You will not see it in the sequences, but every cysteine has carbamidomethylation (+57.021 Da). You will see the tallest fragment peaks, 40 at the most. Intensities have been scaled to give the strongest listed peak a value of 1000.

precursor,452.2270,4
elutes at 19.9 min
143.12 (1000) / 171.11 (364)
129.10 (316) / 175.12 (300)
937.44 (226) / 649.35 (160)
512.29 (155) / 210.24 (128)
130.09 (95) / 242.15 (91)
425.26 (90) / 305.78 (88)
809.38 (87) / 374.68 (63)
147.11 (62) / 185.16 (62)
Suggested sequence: AVAVGSGNNVQCHSHLR
Match probability: 0.99
Also possible: none found
PTMs: only the fixed ones; Chemical formula: C73H120N28O24S; Calculated mass: 1804.8751 Da; Precursor error: +2.1 ppm; Explained intensity: 75%; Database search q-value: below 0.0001; Residues the ladder does not order: A1-V2, V4-V10, H15-L16
Matched peaks: 143.12 = a2, 171.11 = b2, 175.12 = y1, 242.15 = b3, 425.26 = y3, 512.29 = y4, 649.35 = y5, 809.38 = y6, 937.44 = y7

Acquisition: Sample source (organism): Toxoplasma gondii RH. Sample conditions: strain: RH; material: tachyzoites (purified from human foreskin fibroblasts); treatment: biotin 160 µM; time: 18 h; medium: D10 medium on human foreskin fibroblasts; extract: streptavidin pull-down of biotinylated proteins, on-bead trypsin digest. The sample was digested using trypsin. The measurements were made on Q Exactive.